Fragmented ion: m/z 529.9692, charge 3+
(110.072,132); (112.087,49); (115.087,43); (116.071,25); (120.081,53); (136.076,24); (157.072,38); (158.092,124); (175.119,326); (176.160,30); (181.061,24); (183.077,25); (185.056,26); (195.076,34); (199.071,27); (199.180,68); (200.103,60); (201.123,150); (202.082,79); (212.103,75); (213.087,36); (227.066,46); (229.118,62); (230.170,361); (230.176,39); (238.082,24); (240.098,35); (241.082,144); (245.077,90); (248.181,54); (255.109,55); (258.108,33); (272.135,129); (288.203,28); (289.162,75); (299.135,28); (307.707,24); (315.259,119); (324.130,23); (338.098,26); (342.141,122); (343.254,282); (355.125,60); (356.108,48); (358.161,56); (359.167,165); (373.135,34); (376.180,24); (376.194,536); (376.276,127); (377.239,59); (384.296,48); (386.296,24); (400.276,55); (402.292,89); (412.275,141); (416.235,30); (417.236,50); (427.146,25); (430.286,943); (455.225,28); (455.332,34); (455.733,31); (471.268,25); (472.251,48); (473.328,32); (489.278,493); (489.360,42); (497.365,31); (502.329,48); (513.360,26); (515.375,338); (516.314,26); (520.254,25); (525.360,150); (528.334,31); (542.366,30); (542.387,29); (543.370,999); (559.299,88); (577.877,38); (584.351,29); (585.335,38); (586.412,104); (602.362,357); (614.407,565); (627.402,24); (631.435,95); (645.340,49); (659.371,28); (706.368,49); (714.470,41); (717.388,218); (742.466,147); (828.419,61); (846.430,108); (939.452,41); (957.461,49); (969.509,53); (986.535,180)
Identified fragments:
y1: 175.119
y2: 289.162
y3: 376.194
y4: 489.278
y5: 602.362
y6: 717.388
y7: 846.430
b1: 343.254
b2: 430.286
b3: 543.370
b4: 614.407
b5: 742.466
b7: 986.535
y1-NH3: 158.092
y2-NH3: 272.135
y3-NH3: 359.167
y4-H2O: 471.268
y4-NH3: 472.251
y5-H2O: 584.351
y5-NH3: 585.335
y7-H2O: 828.419
y8-NH3: 957.461
b2-H2O: 412.275
b3-H2O: 525.360
b7-NH3: 969.509
a1: 315.259
a2: 402.292
a3: 515.375
a4: 586.412
a5: 714.470
int(AQ): 200.103
int(SL): 201.123
int(SN): 202.082
int(ED-H2O): 227.066
int(DL): 229.118
int(QE-H2O): 240.098
int(ED): 245.077
int(QE): 258.108
int(QED-H2O): 355.125
int(EDL): 358.161
int(QED): 373.135
imm(R-NH3): 112.087
tag ion: 230.170
Leading candidate: [TMT6plex]-LSLAQEDLISNR (firm)
Bond coverage: 11 of 11
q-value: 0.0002
Protein: Early endosome antigen 1 (EEA1, Q15075)
Species: Homo sapiens
Measured neutral mass: 1586.886 Da
Order not fixed by the main ion series: none

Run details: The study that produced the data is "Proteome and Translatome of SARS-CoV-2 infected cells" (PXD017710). Origin (species): Homo sapiens. Recorded for this sample: run type: fraction series; material: cells; fraction: 4. Cleavage enzyme: trypsin. Fragmentation by HCD; spectra measured on Q Exactive HF.